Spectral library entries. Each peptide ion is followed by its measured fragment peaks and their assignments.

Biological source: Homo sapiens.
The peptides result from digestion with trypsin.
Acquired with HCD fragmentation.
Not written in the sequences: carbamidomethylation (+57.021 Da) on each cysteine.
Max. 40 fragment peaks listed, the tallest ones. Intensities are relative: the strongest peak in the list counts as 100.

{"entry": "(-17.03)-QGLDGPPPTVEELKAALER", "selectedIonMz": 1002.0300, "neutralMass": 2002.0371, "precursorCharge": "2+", "MZ": [129.102,726.905,454.192,120.081,136.076,1355.758,175.119,1058.589,1452.808,110.072,286.139,155.081,775.426,505.239,127.086,559.321,397.170,254.150,282.144,929.548,687.419,270.108,341.145,101.071,201.123,551.245,283.175,678.374,1258.688,147.112,800.494,436.181,274.122,126.055,1157.641,488.280,197.128,138.055,402.161,226.118], "ab": [100,83,78,76,72,68,66,54,48,46,43,39,33,32,31,31,30,26,24,23,23,23,21,20,20,19,19,18,18,18,18,17,17,17,17,17,17,16,16,16], "label": ["","y13²⁺","b5","","","y12","y1","y9","y13","","int GLD","int GP","y14²⁺","","int GP-CO","y5","b4","a3","b3","y8","y6","int DGP","","imm(Q)","int TV","b6","","y12²⁺","y11","","y7","b5-H2O","","","y10","y4","","","",""]}
Conf.: near certain